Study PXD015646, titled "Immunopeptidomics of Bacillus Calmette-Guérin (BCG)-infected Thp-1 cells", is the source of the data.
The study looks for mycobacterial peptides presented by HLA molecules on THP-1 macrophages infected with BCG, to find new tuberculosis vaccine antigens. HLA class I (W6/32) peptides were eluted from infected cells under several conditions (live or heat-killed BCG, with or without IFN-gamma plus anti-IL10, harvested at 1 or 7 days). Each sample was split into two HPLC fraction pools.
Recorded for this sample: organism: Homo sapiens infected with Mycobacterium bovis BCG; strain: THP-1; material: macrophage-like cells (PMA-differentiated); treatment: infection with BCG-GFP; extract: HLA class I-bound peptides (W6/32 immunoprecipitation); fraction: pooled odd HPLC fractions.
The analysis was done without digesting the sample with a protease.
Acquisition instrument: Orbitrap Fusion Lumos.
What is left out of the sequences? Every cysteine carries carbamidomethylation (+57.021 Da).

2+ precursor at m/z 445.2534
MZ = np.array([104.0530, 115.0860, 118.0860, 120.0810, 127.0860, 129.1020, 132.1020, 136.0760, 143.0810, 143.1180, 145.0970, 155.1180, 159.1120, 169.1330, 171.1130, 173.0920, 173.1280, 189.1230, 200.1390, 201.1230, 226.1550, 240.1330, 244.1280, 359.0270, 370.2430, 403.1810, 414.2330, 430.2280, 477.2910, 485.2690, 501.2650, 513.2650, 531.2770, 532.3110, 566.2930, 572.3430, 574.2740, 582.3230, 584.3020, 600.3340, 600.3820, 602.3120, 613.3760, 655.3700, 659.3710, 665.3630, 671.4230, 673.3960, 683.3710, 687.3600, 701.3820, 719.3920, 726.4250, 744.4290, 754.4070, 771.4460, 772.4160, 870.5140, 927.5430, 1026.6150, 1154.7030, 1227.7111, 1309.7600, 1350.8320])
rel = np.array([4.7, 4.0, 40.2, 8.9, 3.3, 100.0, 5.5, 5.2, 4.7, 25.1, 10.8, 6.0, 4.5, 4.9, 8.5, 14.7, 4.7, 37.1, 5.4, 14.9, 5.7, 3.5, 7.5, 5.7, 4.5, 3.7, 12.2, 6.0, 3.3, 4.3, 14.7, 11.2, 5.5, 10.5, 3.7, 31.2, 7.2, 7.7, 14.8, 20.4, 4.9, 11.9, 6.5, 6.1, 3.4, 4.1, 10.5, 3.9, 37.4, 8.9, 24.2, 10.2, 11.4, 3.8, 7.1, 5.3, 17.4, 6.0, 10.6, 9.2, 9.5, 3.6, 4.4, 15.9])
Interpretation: GLKDSVTAV
Confidence: near certain
Could also be: n/a
Modifications: none | Monoisotopic mass: 888.4916 Da | Mass error: +0.7 ppm | Intensity explained: 42% | Cleavages seen: 6 of 8 | Residues whose order the peaks leave open: G1-L2, K3-D4
Fragment matches:
118.0860	y1
683.3710	b7-H2O
189.1230	y2
572.3430	a6
143.1180	a2
701.3820	b7
600.3340	b6
772.4160	b8
501.2650	b5
414.2330	b4
719.3920	y7
171.1130	b2
582.3230	b6-H2O
754.4070	b8-H2O
430.2280	KDSV internal
744.4290	a8
403.1810	DSVT internal